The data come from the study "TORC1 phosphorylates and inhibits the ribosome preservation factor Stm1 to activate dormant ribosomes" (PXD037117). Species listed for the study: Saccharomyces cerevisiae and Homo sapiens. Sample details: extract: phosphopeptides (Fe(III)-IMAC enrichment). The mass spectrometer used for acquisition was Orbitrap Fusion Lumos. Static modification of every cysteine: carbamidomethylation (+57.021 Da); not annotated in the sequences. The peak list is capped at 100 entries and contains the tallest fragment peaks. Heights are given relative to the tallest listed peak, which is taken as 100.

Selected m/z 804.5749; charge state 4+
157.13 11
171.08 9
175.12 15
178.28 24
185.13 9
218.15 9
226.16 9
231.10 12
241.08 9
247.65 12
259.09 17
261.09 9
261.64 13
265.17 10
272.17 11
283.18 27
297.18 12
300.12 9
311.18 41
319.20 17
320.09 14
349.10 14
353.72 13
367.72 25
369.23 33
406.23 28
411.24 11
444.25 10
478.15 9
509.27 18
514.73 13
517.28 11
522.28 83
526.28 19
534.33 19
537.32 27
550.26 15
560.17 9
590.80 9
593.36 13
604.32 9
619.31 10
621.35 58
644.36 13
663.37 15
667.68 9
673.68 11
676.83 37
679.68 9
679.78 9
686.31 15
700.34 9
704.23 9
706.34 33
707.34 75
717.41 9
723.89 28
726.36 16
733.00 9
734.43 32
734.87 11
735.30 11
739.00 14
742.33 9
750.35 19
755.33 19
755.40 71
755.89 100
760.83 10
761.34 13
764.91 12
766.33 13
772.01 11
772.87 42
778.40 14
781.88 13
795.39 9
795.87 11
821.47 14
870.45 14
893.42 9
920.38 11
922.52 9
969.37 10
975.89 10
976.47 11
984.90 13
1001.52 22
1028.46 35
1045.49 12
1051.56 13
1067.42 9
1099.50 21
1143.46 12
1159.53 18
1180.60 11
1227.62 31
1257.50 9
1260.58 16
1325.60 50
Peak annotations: 218.15 y2 +AK, 319.20 y3 +T, 406.23 y4 +S, 534.33 y5 +K, 663.37 y6 +E, 778.40 y7 +D, 893.42 y8 +D, 522.28 b4, 261.64 b4 2+, 621.35 b5 +V, 311.18 b5 2+, 734.43 b6 +I, 367.72 b6 2+, 821.47 b7 +S, 411.24 b7 2+, 922.52 b8 +T, 1051.56 b9 +E, 526.28 b9 2+, 1180.60 b10 +E, 590.80 b10 2+, 619.31 b11 2+ +G, 676.83 b12 2+ +D, 750.35 b13 2+ +M[Oxidation], 976.47 y9-H3PO4, 1143.46 y10-H3PO4, 1257.50 y11-H3PO4, 679.78 y12-H3PO4 2+, 969.37 y17-H3PO4 2+, 604.32 b5-NH3, 717.41 b6-NH3, 517.28 b9-H2O 2+, 593.36 a5, 320.09 int GDM[Oxidation]
Call: KQQHVISTEEGDM[Oxidation]METNS[Phospho]T[Phospho]DDEKSTAK
Certainty: likely, 70%
Other candidates: KQQHVISTEEGDMM[Oxidation]ETNS[Phospho]T[Phospho]DDEKSTAK [unlikely, 25%]
Neutral mass: 3214.270 Da